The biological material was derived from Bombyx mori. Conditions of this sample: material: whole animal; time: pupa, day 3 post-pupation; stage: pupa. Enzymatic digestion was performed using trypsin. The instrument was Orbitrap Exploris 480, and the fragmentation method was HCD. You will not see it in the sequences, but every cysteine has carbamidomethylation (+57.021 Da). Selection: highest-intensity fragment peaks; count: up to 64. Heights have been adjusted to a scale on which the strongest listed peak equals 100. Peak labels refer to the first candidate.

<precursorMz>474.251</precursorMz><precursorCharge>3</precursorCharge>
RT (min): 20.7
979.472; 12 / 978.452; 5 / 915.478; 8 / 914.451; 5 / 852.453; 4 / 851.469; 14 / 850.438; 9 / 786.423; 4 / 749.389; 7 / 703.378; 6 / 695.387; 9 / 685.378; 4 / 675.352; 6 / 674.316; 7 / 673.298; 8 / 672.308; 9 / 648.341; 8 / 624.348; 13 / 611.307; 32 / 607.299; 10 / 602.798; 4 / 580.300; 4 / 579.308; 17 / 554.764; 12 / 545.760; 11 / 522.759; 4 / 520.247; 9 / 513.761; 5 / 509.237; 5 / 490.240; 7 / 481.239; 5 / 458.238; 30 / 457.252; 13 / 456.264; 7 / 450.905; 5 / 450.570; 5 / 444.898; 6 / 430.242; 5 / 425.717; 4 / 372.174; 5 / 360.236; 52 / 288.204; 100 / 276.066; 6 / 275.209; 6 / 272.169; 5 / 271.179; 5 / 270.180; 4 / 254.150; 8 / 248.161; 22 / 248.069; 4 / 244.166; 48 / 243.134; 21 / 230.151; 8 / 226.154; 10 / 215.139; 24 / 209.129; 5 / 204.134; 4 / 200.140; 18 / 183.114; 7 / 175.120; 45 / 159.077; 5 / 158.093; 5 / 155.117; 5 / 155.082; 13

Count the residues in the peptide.
The peptide is 12 residues long.

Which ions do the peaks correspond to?
* 244.166 = y2 +PK
* 520.247 = y4 +M[+15.9949]E
* 648.341 = y5 +K
* 749.389 = y6 +T
* 850.438 = y7 +T
* 425.717 = y7^2
* 979.472 = y8 +E
* 490.240 = y8^2
* 554.764 = y9^2 +E
* 611.307 = y10^2 +L
* 675.352 = y11^2 +K
* 450.570 = y11^3
* 200.140 = b2 +AK
* 226.154 = y2-18
* 915.478 = y8-64
* 481.239 = y8-18^2
* 545.760 = y9-18^2
* 579.308 = y10-64^2
* 602.798 = y10-17^2
* 183.114 = b2-17
* 372.174 = int. LEE
* 450.905 = y11^3 13C

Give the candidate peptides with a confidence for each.
AKLEETTKM[+15.9949]EPK, 0.99